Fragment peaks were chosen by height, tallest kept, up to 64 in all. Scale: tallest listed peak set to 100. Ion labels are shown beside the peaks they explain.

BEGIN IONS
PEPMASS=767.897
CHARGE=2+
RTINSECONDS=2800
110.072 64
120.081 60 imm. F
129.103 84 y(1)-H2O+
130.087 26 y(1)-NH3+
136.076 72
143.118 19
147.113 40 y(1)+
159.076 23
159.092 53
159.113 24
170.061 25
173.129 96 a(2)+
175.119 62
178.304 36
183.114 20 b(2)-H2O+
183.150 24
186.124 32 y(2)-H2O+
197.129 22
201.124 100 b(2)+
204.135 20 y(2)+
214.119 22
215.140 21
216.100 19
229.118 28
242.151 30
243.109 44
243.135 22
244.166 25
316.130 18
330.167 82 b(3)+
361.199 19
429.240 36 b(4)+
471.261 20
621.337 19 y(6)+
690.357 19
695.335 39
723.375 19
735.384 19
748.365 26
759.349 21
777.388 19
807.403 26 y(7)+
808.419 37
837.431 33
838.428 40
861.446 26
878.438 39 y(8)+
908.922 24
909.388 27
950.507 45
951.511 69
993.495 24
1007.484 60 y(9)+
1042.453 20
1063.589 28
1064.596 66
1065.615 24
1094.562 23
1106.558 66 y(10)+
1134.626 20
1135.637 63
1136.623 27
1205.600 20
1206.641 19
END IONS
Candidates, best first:
1. SLEVVEAE(cam)FAAQGK (probable, 90%)
Elemental formula: C67H107N17O24 | Monoisotopic mass: 1533.7675 Da | Matched intensity: 35% | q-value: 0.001 | Neutral mass: 1533.779 Da | Residues whose order the peaks leave open: S1-L2, F9-Q12

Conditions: The proteins were cleaved with trypsin. Acquisition: HCD on Orbitrap Fusion Lumos.